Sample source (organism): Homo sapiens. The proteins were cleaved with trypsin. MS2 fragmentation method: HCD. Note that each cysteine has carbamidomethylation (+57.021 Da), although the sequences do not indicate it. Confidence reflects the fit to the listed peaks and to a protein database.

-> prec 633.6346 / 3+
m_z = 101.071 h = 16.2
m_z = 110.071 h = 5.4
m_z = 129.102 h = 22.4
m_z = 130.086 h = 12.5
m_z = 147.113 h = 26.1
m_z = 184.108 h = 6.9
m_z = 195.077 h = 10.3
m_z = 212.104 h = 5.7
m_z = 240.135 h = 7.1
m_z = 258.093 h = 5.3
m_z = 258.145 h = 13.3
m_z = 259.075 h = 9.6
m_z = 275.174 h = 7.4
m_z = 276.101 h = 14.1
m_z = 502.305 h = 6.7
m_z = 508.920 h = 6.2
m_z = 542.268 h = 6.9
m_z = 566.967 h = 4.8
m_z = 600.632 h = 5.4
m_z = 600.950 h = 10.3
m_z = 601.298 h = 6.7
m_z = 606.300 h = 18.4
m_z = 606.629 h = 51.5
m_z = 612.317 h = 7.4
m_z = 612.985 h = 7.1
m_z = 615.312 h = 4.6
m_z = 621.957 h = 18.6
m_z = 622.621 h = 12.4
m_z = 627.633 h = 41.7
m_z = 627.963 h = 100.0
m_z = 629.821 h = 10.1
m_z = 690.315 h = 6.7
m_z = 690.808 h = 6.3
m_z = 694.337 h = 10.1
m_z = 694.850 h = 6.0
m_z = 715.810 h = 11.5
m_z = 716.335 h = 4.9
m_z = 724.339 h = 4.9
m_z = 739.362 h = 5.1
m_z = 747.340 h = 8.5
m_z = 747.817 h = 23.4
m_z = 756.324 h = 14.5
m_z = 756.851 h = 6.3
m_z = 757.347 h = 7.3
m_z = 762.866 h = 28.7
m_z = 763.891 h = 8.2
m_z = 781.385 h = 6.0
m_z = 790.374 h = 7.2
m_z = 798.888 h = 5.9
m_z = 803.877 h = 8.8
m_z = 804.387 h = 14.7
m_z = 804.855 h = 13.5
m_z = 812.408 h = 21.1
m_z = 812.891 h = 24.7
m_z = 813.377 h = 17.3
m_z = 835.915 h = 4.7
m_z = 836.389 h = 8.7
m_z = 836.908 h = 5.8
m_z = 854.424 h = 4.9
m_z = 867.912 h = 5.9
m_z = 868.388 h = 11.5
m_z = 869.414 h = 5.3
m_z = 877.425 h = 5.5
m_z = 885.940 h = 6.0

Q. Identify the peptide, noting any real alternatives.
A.
  QM[Oxidation]VHEGNQRWDNLQK	0.99

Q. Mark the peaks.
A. y1+ = 147.113, y2+ = 275.174, y4+ = 502.305, y9++ = 601.298, y10++ = 629.821, y11++ = 694.337, y12++ = 762.866, y13++ = 812.408, b2+ = 276.101, b12++ = 756.324, y1-H2O+ = 129.102, y1-NH3+ = 130.086, y2-NH3+ = 258.145, y14-NH3++ = 877.425, b2-CH4SO+ = 212.104, b2-H2O+ = 258.093, b2-NH3+ = 259.075, b12-NH3++ = 747.817, b13-H2O++ = 803.877, b14-NH3++ = 868.388, a1+ = 101.071, prec-H2O+++ = 627.633, prec-NH3+++ = 627.963, immonium H = 110.071

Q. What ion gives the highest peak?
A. For m/z 627.963, the assignment is prec-NH3+++: the whole peptide after loss of ammonia.

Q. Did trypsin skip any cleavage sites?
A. 1, located after R9.

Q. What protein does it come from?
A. Nesprin-1 (SYNE1, Q8NF91), residues 8080 to 8094.